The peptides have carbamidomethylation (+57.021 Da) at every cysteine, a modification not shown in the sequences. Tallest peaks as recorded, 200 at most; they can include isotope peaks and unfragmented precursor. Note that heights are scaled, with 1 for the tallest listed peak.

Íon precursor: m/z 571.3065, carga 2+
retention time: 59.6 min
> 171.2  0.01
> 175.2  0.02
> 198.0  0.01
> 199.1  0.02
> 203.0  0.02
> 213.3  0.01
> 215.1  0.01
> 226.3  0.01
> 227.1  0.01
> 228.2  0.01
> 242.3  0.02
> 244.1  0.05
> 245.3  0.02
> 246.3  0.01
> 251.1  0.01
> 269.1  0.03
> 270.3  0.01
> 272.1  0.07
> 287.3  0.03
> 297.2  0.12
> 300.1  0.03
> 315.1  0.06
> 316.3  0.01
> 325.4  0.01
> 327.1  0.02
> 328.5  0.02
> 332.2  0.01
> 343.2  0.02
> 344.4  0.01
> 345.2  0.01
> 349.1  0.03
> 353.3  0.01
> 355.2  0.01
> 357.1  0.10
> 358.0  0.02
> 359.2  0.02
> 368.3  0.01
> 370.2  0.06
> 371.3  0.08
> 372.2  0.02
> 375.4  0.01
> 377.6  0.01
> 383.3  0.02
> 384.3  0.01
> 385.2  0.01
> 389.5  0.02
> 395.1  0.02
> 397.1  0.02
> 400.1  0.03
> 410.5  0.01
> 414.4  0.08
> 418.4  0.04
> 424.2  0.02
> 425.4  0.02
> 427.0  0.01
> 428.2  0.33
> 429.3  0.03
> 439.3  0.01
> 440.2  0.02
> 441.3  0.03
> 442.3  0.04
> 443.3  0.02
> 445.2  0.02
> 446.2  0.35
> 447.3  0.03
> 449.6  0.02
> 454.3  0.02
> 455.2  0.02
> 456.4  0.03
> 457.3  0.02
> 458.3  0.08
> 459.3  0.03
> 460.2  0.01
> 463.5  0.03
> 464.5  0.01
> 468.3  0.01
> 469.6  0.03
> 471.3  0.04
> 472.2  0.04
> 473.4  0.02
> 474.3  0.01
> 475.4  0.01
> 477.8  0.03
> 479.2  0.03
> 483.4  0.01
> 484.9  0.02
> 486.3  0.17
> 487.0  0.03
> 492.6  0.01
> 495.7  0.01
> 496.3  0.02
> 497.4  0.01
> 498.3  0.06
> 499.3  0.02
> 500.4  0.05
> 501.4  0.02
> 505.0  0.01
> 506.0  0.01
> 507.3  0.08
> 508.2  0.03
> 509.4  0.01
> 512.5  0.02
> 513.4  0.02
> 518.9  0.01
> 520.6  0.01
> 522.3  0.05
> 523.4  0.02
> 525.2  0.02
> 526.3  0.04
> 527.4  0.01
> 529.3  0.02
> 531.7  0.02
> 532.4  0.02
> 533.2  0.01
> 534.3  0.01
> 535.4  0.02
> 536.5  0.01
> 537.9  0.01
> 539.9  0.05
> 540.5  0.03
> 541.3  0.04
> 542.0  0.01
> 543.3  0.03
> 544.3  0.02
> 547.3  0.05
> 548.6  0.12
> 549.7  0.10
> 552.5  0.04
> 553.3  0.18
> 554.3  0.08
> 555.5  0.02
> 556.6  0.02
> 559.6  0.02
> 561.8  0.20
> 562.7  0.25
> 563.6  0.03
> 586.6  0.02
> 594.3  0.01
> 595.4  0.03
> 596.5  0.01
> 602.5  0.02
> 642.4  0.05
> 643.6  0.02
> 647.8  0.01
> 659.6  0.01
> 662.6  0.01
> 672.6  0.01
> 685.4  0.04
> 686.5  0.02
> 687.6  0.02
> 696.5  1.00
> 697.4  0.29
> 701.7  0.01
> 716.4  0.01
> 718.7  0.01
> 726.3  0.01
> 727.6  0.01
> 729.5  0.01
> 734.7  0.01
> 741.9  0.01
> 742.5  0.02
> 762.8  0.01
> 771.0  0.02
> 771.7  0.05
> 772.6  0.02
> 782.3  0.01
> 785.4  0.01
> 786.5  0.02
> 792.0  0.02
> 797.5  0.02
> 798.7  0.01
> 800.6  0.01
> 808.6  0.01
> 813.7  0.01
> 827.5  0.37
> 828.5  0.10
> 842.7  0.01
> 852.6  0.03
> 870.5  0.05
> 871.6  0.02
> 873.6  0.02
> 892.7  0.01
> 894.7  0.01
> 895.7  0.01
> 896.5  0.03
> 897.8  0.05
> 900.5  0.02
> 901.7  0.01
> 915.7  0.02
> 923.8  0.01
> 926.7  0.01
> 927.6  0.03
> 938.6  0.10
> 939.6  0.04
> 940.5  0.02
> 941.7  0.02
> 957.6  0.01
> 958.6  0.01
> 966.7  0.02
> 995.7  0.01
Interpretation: GASVMPVEVPR (confidence 99%)
Elemental formula: C49H84N14O15S
Error: +2.0 ppm
Matched intensity: 40%
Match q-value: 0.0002
Explained peaks:
* 175.2 = y1
* 272.1 = y2
* 287.3 = a4
* 297.2 = b4-18
* 315.1 = b4
* 371.3 = y3
* 372.2 = y3 13C
* 428.2 = b5-18
* 429.3 = b5-18 13C
* 446.2 = b5
* 447.3 = b5 13C
* 500.4 = y4
* 501.4 = y4 13C
* 507.3 = y9^2
* 543.3 = b6
* 642.4 = b7
* 696.5 = y6
* 697.4 = y6 13C
* 827.5 = y7
* 828.5 = y7 13C
* 870.5 = b9
* 871.6 = b9 13C

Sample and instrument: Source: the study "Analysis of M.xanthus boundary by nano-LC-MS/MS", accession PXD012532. The material is from Myxococcus xanthus DK 1622. Proteomics of Myxococcus xanthus colony boundaries formed between wild-type DK1622 and the incompatible immunity mutant ΔMXAN_0049 on agar plates. Cells from the boundary zone are compared with cells from non-boundary interaction zones (DK1622 against DK1622 and ΔMXAN_0049 against ΔMXAN_0049), with three biological replicates each. Digestion: trypsin. Instrument and fragmentation method: LTQ Orbitrap Velos, CID. The fragment scans are low resolution (about ±0.5 m/z).